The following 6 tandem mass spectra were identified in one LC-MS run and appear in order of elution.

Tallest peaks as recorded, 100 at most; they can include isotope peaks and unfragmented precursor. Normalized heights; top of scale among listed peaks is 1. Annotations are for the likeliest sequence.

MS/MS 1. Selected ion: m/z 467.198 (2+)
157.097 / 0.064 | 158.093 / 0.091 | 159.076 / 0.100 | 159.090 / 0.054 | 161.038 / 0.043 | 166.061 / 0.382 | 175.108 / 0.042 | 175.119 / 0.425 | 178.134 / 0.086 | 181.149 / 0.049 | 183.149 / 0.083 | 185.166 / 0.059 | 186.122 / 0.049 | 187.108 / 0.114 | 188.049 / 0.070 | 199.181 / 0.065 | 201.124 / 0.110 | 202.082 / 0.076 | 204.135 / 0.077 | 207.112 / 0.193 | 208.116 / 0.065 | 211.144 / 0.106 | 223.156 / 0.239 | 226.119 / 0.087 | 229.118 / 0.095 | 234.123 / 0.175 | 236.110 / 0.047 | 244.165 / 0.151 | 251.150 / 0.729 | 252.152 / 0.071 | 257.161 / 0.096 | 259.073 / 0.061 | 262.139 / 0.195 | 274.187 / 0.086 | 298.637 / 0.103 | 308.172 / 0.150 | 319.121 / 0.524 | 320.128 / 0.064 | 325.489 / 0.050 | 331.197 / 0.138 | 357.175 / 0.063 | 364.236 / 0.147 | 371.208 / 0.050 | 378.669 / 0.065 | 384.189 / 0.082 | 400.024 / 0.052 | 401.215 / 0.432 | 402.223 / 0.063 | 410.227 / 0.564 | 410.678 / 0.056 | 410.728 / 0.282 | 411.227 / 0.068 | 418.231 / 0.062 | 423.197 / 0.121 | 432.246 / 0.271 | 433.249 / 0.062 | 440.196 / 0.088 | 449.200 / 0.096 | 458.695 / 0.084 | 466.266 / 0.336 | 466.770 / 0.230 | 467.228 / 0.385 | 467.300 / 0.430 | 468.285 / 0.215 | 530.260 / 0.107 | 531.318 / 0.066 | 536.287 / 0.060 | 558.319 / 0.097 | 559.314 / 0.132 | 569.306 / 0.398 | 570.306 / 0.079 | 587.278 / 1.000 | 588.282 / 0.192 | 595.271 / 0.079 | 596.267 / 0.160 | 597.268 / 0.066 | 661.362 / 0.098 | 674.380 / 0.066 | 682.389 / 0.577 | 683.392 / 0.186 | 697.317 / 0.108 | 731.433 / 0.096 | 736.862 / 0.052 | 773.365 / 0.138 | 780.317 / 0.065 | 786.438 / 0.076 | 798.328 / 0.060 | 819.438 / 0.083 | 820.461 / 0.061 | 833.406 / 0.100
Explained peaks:
m/z 175.119: y1
m/z 401.215: y3
m/z 530.260: y4
m/z 587.278: y5
m/z 773.365: y6
m/z 158.093: y1-NH3
m/z 384.189: y3-NH3
m/z 378.669: y6-NH3++
m/z 319.121: a2
m/z 159.090: immonium W
m/z 320.128: a2 iso1
m/z 402.223: y3 iso1
m/z 588.282: y5 iso1
First choice: C(cam)WGEPER (prob. 0.98)

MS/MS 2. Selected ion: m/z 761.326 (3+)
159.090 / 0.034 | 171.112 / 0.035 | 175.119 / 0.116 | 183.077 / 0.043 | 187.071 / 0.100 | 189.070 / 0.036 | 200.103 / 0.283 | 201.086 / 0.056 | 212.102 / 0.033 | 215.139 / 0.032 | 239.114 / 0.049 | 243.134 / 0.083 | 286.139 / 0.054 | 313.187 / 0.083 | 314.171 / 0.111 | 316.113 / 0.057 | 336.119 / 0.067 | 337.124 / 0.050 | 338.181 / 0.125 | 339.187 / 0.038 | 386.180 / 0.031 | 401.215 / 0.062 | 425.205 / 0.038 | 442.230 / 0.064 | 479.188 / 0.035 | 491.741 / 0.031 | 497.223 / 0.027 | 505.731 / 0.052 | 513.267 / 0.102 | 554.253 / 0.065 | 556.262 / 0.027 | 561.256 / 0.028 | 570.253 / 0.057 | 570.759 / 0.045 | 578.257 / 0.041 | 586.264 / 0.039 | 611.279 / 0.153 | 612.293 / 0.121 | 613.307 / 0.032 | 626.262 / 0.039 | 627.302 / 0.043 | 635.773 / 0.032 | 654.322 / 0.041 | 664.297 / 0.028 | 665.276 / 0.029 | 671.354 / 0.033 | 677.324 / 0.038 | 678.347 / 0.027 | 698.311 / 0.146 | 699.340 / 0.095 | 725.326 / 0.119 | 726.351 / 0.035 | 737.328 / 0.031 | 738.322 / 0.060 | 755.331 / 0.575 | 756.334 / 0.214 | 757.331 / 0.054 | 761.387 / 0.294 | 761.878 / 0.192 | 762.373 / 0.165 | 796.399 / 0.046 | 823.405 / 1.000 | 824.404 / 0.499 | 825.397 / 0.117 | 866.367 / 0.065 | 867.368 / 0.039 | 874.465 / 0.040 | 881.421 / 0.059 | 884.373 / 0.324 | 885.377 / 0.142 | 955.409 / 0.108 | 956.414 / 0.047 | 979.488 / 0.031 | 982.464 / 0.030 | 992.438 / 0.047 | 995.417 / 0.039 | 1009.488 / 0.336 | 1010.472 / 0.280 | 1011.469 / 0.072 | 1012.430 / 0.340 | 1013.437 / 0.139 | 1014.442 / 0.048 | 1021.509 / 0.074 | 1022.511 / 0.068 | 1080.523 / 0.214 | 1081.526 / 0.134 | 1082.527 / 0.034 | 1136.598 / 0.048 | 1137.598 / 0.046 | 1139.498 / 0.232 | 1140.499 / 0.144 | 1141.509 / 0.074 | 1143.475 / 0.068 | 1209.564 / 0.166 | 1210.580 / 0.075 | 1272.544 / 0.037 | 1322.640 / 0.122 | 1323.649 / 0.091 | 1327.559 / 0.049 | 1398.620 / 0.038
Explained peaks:
m/z 175.119: y1
m/z 338.181: y2
m/z 554.253: y4
m/z 611.279: y5
m/z 698.311: y6
m/z 755.331: y7
m/z 884.373: y8
m/z 955.409: y9
m/z 1012.430: y10
m/z 1143.475: y11
m/z 497.223: b4
m/z 626.262: b5
m/z 725.326: b6
m/z 881.421: b8
m/z 1010.472: b9
m/z 505.731: b9++
m/z 1139.498: b10
m/z 570.253: b10++
m/z 635.773: b11++
m/z 1327.559: b12
m/z 664.297: b12++
m/z 1398.620: b13
m/z 737.328: y7-H2O
m/z 866.367: y8-H2O
m/z 995.417: y10-NH3
m/z 992.438: b9-H2O
m/z 561.256: b10-H2O++
m/z 982.464: a9
m/z 183.077: AE-H2O internal
m/z 187.071: GE internal
m/z 189.070: MG internal
m/z 201.086: AE internal
m/z 286.139: VGE internal
m/z 316.113: GEE internal
m/z 479.188: PDHE internal
m/z 578.257: PDHEV internal
m/z 677.324: PDHEVV internal
m/z 339.187: y2 iso1
m/z 570.759: b10++ iso1
m/z 756.334: y7 iso1
m/z 757.331: y7 iso2
m/z 867.368: y8-H2O iso1
m/z 885.377: y8 iso1
m/z 956.414: y9 iso1
m/z 1011.469: b9 iso1
m/z 1013.437: y10 iso1
m/z 1014.442: y10 iso2
m/z 1140.499: b10 iso1
m/z 1141.509: b10 iso2
First choice: FPDHEVVGEEMGAEGSGSEYR (prob. 0.99)

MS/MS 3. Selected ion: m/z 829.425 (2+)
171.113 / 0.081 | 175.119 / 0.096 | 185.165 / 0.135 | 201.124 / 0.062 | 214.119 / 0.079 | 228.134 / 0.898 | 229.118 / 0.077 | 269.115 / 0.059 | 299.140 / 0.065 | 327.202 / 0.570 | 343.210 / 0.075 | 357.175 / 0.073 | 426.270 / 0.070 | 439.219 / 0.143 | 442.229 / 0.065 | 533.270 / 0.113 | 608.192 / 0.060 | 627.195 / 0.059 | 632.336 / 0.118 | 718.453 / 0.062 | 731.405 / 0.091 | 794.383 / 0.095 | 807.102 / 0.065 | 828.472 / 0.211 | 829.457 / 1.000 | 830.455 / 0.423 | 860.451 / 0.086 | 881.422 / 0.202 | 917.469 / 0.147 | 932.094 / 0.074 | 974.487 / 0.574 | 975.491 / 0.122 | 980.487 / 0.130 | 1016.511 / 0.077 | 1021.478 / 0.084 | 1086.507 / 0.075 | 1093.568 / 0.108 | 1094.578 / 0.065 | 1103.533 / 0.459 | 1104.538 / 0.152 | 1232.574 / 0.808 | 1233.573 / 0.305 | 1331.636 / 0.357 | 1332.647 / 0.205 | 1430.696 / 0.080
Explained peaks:
m/z 175.119: y1
m/z 533.270: y4
m/z 632.336: y5
m/z 731.405: y6
m/z 860.451: y7
m/z 917.469: y8
m/z 974.487: y9
m/z 1103.533: y10
m/z 1232.574: y11
m/z 1331.636: y12
m/z 1430.696: y13
m/z 228.134: b2
m/z 327.202: b3
m/z 426.270: b4
m/z 1086.507: y10-NH3
m/z 201.124: VE-CO internal
m/z 214.119: NV internal
m/z 229.118: VE internal
m/z 357.175: VQE internal
m/z 442.229: NVVE internal
m/z 975.491: y9 iso1
m/z 1104.538: y10 iso1
m/z 1233.573: y11 iso1
m/z 1332.647: y12 iso1
First choice: INVVEEGGEVVQETR (prob. 0.99)

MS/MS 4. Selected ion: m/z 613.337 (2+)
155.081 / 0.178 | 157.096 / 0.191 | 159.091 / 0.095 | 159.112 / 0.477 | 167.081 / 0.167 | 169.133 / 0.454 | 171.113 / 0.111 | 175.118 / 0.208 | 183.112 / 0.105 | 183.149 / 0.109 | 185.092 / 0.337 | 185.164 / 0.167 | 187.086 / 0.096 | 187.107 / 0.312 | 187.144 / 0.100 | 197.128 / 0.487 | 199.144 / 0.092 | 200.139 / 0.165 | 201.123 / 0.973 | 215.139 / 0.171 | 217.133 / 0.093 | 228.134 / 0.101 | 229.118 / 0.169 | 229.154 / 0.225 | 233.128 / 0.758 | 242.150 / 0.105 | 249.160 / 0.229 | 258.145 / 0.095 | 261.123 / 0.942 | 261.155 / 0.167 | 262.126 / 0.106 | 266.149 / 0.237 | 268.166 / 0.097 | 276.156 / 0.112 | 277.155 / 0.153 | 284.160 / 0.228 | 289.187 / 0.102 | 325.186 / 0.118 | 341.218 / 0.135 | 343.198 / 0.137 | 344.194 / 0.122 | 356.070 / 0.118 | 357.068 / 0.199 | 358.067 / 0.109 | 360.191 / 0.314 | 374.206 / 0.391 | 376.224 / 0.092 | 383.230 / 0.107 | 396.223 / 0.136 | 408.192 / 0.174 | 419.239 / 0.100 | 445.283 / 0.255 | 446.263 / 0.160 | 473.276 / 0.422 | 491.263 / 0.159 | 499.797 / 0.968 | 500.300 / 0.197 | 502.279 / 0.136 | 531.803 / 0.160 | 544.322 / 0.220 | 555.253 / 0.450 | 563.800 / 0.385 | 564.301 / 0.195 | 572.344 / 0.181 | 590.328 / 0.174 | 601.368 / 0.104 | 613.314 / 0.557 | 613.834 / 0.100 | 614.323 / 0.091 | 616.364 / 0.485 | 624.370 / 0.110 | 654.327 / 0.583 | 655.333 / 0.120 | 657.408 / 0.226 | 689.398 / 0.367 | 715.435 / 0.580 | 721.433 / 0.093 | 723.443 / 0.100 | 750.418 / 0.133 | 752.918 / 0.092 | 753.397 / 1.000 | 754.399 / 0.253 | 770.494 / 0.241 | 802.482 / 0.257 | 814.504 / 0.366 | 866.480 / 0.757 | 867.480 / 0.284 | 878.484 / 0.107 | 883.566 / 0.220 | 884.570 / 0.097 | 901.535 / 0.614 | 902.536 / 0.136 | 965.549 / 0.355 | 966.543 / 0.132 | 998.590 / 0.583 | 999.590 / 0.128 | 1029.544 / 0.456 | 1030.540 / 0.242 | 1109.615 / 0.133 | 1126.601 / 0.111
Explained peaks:
m/z 261.155: y2
m/z 408.192: y3
m/z 555.253: y4
m/z 654.327: y5
m/z 753.397: y6
m/z 866.480: y7
m/z 1029.544: y8
m/z 1126.601: y9
m/z 563.800: y9++
m/z 197.128: b2
m/z 360.191: b3
m/z 473.276: b4
m/z 572.344: b5
m/z 344.194: y3-CH4SO
m/z 491.263: y4-CH4SO
m/z 590.328: y5-CH4SO
m/z 689.398: y6-CH4SO
m/z 802.482: y7-CH4SO
m/z 965.549: y8-CH4SO
m/z 531.803: y9-CH4SO++
m/z 169.133: a2
m/z 445.283: a4
m/z 374.206: PYI internal
m/z 376.224: YIV internal
m/z 564.301: y9++ iso1
m/z 655.333: y5 iso1
m/z 754.399: y6 iso1
m/z 867.480: y7 iso1
m/z 1030.540: y8 iso1
First choice: VPYIVVFM(ox)NK (prob. 0.99)

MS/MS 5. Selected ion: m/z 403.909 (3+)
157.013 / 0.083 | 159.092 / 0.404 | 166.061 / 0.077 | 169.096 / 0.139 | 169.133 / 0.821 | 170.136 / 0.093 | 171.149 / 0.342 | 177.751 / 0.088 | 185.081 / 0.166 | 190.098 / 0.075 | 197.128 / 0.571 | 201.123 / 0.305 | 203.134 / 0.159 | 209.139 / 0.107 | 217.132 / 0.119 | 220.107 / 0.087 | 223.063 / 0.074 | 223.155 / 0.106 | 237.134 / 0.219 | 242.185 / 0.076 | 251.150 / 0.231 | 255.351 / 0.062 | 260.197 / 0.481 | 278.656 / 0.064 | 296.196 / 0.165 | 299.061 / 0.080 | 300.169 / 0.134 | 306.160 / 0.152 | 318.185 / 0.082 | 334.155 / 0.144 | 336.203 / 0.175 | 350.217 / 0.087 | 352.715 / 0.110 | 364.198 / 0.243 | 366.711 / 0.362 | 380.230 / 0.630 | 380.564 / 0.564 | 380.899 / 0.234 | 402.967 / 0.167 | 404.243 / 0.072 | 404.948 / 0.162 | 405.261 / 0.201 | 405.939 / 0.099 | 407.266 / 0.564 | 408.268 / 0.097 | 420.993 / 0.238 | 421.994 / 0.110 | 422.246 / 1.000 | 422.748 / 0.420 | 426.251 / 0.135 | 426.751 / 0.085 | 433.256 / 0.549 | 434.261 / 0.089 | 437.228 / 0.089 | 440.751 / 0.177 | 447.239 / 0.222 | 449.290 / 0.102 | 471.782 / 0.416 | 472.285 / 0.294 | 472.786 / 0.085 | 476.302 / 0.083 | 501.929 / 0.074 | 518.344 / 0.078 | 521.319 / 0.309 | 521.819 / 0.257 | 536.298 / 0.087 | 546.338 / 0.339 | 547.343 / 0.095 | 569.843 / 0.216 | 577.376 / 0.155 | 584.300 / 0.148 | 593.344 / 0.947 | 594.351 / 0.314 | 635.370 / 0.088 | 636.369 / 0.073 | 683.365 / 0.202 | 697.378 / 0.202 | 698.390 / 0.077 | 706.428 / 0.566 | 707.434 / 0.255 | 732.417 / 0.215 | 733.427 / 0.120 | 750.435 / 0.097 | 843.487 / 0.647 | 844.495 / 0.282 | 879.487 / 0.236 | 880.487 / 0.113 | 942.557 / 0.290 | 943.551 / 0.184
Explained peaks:
m/z 260.197: y2
m/z 407.266: y3
m/z 593.344: y4
m/z 706.428: y5
m/z 843.487: y6
m/z 422.246: y6++
m/z 942.557: y7
m/z 471.782: y7++
m/z 521.319: y8++
m/z 569.843: y9++
m/z 380.230: y9+++
m/z 169.096: b2
m/z 242.185: y2-H2O
m/z 296.196: PVV internal
m/z 336.203: VVH internal
m/z 350.217: VHI internal
m/z 433.256: PVVH internal
m/z 437.228: HIW internal
m/z 447.239: IWF internal
m/z 449.290: VVHI internal
m/z 536.298: VHIW internal
m/z 546.338: PVVHI internal
m/z 584.300: HIWF internal
m/z 732.417: PVVHIW internal
m/z 159.092: immonium W
m/z 380.564: y9+++ iso1
m/z 380.899: y9+++ iso2
m/z 408.268: y3 iso1
m/z 422.748: y6++ iso1
m/z 434.261: PVVH internal iso1
m/z 472.285: y7++ iso1
m/z 472.786: y7++ iso2
m/z 521.819: y8++ iso1
m/z 547.343: PVVHI internal iso1
m/z 594.351: y4 iso1
m/z 707.434: y5 iso1
m/z 733.427: PVVHIW internal iso1
m/z 844.495: y6 iso1
First choice: APVVHIWFLK (prob. 0.99)

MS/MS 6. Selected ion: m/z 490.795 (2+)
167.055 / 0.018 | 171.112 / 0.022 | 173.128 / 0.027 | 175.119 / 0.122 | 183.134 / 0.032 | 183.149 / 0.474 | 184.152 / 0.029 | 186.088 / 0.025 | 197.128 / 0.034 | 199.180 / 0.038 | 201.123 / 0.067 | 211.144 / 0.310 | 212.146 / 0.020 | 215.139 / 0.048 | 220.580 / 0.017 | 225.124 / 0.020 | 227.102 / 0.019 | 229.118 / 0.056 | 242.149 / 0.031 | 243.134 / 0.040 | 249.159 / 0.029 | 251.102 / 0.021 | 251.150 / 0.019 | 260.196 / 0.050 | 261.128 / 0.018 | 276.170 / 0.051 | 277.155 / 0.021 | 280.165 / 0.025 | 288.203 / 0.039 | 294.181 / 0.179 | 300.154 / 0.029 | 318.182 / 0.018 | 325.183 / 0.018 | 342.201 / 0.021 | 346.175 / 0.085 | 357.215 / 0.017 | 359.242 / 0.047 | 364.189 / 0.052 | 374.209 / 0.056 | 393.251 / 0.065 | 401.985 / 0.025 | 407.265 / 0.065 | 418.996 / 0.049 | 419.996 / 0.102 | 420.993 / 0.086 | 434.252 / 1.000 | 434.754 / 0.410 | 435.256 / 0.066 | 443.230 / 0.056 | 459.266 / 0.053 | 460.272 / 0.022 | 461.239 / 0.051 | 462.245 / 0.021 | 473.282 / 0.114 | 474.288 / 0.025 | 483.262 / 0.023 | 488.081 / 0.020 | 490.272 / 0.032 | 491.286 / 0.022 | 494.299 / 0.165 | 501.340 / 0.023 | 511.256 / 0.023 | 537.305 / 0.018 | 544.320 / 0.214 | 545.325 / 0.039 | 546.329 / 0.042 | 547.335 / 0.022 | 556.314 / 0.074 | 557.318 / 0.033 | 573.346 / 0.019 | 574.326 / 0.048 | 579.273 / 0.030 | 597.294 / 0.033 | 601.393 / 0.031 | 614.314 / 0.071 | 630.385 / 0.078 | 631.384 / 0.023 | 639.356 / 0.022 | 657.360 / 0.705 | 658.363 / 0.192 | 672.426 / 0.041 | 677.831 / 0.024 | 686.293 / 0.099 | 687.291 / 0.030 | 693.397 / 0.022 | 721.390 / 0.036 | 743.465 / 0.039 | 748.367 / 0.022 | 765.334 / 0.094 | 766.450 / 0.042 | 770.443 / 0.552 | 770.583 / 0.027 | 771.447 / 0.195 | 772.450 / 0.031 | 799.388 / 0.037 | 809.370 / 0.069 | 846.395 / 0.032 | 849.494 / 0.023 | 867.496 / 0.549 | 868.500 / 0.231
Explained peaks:
m/z 294.181: y2
m/z 407.265: y3
m/z 494.299: y4
m/z 657.360: y5
m/z 770.443: y6
m/z 867.496: y7
m/z 434.252: y7++
m/z 211.144: b2
m/z 574.326: b5
m/z 276.170: y2-H2O
m/z 277.155: y2-NH3
m/z 639.356: y5-H2O
m/z 849.494: y7-H2O
m/z 556.314: b5-H2O
m/z 183.149: a2
m/z 546.329: a5
m/z 173.128: SL-CO internal
m/z 201.123: SL internal
m/z 251.102: YS internal
m/z 346.175: LYS-H2O internal
m/z 364.189: LYS internal
m/z 374.209: PLY internal
m/z 461.239: PLYS internal
m/z 511.256: YSLF internal
m/z 721.390: PLYSLF internal
m/z 184.152: a2 iso1
m/z 212.146: b2 iso1
m/z 434.754: y7++ iso1
m/z 435.256: y7++ iso2
m/z 462.245: PLYS internal iso1
m/z 547.335: a5 iso1
m/z 557.318: b5-H2O iso1
m/z 658.363: y5 iso1
m/z 771.447: y6 iso1
m/z 772.450: y6 iso2
m/z 868.500: y7 iso1
First choice: IPLYSLFK (prob. 0.99)

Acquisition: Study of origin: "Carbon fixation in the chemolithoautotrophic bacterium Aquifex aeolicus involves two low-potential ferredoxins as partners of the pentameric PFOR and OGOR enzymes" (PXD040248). The material is from Aquifex aeolicus. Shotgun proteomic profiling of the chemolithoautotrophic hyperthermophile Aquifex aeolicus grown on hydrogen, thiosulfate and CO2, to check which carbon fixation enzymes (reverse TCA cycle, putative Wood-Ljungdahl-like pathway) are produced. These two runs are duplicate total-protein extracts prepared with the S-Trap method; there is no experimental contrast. The sample: strain: VF5; material: cells; medium: SME mineral medium with thiosulfate under H2/CO2; time: late exponential phase; extract: total protein extract (5% SDS), S-Trap digestion. Digestion enzyme: trypsin. Fragmentation was carried out by HCD, with Q Exactive as the instrument.